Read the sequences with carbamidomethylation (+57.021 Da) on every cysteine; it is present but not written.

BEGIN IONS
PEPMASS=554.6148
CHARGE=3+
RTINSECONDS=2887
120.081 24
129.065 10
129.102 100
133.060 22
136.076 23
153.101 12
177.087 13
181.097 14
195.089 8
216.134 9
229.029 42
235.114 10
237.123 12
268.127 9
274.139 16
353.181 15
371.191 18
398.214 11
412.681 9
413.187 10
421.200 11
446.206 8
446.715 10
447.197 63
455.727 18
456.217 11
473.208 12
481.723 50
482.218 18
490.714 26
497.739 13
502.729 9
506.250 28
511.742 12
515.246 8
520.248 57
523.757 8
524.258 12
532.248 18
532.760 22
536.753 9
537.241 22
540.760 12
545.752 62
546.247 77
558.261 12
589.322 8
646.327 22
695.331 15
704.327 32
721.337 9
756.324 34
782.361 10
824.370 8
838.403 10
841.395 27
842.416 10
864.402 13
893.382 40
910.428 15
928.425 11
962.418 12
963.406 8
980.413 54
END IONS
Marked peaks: 177.087: y2 | 274.139: y3 | 371.191: y4 | 646.327: b12^2+ | 353.181: y4-H2O | 120.081: imm. F
Candidates, best first:
* KLKGEATVSFDDPPSA - 60%
* other - 40%
Neutral mass: 1660.823 Da

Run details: This sample is of Homo sapiens origin. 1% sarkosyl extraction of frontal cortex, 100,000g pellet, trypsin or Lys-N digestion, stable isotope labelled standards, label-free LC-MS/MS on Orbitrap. Sample conditions: material: frontal cortex; clinical group: Alzheimer's disease. The proteins were cleaved with Lys-N. Mass spectrometer Orbitrap Eclipse, fragmentation HCD.